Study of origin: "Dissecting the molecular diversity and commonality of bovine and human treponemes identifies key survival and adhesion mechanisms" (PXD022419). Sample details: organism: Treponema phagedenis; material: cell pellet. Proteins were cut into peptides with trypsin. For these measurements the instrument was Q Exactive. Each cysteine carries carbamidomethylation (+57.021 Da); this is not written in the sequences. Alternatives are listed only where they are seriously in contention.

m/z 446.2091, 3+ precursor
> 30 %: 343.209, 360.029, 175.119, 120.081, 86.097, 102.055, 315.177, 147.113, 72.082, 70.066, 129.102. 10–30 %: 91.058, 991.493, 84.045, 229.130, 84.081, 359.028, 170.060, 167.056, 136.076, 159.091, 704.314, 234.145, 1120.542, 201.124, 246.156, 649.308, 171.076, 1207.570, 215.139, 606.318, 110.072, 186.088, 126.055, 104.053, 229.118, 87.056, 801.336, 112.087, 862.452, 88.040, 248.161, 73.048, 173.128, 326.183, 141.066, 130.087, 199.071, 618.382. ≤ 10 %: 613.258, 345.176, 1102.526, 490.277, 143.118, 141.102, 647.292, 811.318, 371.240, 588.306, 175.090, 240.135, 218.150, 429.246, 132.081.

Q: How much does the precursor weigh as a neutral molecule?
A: Evaluating 3 × (m/z − 1.00728) gives 1335.605 Da.

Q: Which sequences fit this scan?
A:
#1 ESEERESFPAR | 99%

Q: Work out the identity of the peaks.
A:
343.209 → y3
175.119 → y1
120.081 → imm F
102.055 → a1
70.066 → imm P
991.493 → y8
84.045 → imm E-H2O
229.130 → y2-NH3
1120.542 → y9
246.156 → y2
1207.570 → y10
112.087 → imm R-NH3
862.452 → y7
326.183 → y3-NH3
199.071 → b2-H2O
613.258 → b5-H2O
1102.526 → y9-H2O
490.277 → y4

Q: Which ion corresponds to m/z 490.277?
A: m/z 490.277: y4, the last 4 residues (FPAR), charge 1+.

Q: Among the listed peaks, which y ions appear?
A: y1, y2, y3, y4, y7, y8, y9 and y10.